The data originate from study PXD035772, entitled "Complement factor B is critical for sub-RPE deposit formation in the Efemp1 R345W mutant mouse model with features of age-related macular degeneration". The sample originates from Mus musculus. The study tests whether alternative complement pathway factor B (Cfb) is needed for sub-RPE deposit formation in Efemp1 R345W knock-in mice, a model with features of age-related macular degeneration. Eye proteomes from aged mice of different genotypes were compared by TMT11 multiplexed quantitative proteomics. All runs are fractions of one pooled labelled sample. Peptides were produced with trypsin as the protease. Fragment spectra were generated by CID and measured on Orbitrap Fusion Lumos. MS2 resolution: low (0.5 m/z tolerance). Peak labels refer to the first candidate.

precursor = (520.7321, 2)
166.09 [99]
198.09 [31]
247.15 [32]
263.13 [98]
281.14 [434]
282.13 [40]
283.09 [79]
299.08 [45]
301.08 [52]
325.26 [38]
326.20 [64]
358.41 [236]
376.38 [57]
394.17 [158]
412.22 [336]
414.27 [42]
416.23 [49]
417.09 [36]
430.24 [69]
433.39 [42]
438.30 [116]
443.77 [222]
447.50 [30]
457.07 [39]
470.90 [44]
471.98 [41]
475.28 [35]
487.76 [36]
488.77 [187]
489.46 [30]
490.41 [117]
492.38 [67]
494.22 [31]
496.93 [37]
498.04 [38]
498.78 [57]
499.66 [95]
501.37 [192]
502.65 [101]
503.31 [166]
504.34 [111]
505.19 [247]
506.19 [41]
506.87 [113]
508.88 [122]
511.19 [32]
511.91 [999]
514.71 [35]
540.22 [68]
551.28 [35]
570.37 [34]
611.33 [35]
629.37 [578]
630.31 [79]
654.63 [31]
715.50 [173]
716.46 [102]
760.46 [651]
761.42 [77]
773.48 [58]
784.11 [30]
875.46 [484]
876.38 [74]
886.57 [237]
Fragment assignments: 511.91 -> parent-H2O++; 760.46 -> b5+; 629.37 -> b4+; 875.46 -> b6+; 281.14 -> y2+; 412.22 -> y3+; 501.37 -> b3+; 394.17 -> y3-H2O+; 166.09 -> y1+; 263.13 -> y2-H2O+; 630.31 -> b4+ 13C; 761.42 -> b5+ 13C; 876.38 -> b6+ 13C; 430.24 -> b2+; 540.22 -> y4+
Possible sequences:
1. [+229.1629]-EAAQMDM[+15.9949] - firm, 98%
PTMs: a TMT 6/10/11-plex tag on the N-terminus and oxidation on M7 | Chemical formula: C38[13C]4H70N9[15N]O16S2 | Mass error: -2.0 ppm | Bond coverage: 5 of 6 | Specificity: one end was not made by the enzyme | Residues whose order the peaks leave open: E1-A2